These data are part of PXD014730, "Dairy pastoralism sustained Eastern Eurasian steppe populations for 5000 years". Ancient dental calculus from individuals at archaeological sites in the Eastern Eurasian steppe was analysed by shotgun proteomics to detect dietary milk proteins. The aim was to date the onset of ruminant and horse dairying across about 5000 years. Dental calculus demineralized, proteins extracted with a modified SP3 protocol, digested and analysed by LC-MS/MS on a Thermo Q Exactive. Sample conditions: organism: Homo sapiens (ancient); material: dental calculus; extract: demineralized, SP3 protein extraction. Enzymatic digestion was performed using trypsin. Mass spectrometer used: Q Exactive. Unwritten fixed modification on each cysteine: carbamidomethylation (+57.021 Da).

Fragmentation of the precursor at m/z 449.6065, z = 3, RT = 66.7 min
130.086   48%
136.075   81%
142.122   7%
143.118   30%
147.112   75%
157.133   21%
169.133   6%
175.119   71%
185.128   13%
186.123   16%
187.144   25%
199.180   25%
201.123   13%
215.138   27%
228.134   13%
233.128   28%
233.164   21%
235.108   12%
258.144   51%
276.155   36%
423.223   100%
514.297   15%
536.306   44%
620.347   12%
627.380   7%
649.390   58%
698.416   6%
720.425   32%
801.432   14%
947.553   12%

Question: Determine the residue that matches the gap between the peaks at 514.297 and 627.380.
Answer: That is a gap of 113.083, so it matches leucine or isoleucine (L/I) (residue mass 113.084).

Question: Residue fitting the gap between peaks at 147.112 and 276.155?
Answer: For a gap of 129.043, the match is glutamate (E), with residue mass 129.043.

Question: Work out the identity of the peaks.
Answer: 147.11 (y_1), 276.16 (y_2), 423.22 (y_3), 536.31 (y_4), 649.39 (y_5), 720.43 (y_6), 947.55 (y_8), 215.14 (b_2), 514.30 (b_5), 627.38 (b_6), 698.42 (b_7), 130.09 (y_1-NH3), 258.14 (y_2-H2O), 187.14 (a_2), 157.13 (IA-CO internal), 185.13 (IA internal), 186.12 (GK internal), 228.13 (NI internal)

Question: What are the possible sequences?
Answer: {"LTGKNIALIFEK": 0.99}

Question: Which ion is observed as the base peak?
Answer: m/z 423.223, ion y_3, the last 3 residues (FEK), charge 1+.

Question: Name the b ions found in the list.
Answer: b2, b5, b6 and b7.

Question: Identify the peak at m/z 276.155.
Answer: The ion y_2 gives the peak at m/z 276.155; it corresponds to the last 2 residues (EK), charge 1+.